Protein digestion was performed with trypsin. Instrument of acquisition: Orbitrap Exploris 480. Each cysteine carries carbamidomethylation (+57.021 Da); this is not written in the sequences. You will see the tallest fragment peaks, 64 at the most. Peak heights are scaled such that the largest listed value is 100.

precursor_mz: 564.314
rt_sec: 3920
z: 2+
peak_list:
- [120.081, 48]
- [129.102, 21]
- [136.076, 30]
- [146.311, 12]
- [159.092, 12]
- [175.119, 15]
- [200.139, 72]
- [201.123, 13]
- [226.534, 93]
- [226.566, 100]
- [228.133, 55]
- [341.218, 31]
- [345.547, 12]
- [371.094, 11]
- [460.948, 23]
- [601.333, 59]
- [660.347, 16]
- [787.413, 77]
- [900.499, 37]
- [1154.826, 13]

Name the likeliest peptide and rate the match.
NLIWPTVER - 99%

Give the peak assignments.
y6	787.413
a2	200.139
y5	601.333
b2	228.133
y7	900.499
b3	341.218
y1	175.119
TV internal	201.123
imm W	159.092